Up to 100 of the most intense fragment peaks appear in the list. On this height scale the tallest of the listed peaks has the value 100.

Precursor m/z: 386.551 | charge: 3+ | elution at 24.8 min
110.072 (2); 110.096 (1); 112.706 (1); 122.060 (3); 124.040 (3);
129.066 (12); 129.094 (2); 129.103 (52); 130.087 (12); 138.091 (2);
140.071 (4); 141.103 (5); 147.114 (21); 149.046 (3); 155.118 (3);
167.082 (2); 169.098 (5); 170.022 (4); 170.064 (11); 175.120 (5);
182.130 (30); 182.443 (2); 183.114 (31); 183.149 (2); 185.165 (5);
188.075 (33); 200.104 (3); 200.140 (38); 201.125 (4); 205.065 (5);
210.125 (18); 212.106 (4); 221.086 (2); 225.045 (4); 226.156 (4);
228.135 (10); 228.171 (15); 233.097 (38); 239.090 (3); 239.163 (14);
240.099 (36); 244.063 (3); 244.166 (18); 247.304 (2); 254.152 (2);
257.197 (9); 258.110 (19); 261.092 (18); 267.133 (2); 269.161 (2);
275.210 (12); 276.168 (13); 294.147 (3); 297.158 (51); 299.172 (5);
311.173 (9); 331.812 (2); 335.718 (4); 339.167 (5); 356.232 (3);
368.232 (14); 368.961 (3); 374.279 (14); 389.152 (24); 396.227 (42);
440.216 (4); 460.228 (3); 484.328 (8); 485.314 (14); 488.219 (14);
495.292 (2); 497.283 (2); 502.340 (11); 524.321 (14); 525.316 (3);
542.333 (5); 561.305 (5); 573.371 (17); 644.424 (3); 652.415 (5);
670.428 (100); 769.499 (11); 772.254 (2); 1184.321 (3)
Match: MEQVPAQVKK - 99%
Chemical formula: C50H88N14O15S
Share of listed intensity explained: 52%
From protein: Threonylcarbamoyladenosine tRNA methylthiotransferase (CDKAL1, Q5VV42)
Residues: 405-414
Neutral mass: 1156.631 Da
Order taken from the database: M1-E2
Explained peaks:
129.103 → y1-H2O
130.087 → y1-NH3
147.114 → y1
233.097 → a2
257.197 → y2-H2O
261.092 → b2
275.210 → y2
297.158 → internal PAQ
299.172 → internal AQV
335.718 → y6++
356.232 → internal QVK
374.279 → y3
389.152 → b3
396.227 → internal QVPA
460.228 → a4
484.328 → y4-H2O
485.314 → y4-NH3
488.219 → b4
502.340 → y4
524.321 → internal PAQVK
573.371 → y5
670.428 → y6
769.499 → y7

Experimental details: The sample was prepared from Homo sapiens. Enzyme: trypsin. Fragmentation | HCD.